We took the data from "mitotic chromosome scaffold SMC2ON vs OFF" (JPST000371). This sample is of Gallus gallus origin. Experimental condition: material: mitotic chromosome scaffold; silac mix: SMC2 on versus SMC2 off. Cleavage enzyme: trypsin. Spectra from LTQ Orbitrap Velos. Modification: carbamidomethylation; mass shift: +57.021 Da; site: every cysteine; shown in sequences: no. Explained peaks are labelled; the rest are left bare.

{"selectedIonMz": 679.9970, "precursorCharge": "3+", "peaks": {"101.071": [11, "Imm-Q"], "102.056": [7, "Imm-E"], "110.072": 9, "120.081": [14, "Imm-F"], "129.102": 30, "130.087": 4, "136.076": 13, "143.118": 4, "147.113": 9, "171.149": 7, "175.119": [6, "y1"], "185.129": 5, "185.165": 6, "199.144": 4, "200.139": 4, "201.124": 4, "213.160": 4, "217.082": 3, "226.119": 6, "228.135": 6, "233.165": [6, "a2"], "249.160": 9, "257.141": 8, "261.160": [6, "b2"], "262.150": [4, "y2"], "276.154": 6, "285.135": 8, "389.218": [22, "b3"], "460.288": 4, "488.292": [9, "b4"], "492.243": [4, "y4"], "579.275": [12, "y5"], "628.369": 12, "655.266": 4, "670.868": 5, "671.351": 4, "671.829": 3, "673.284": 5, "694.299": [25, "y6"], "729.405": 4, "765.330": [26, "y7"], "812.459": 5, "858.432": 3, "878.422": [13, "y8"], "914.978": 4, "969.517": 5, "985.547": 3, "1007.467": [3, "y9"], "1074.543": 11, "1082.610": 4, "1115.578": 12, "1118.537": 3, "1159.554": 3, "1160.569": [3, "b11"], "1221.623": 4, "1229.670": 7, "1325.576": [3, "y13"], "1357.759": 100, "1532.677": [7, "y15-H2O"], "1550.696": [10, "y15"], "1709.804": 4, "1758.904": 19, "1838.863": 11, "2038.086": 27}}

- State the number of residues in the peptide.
  The peptide has 19 residues.

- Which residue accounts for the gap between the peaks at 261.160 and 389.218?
  Peak-to-peak difference 128.058; matches glutamine (Q), residue mass 128.059.

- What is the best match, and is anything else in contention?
  FLQVPQSGSSELADSTESR
P(correct): 99%

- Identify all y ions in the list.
  y1, y2, y4, y5, y6, y7, y8, y9, y13 and y15.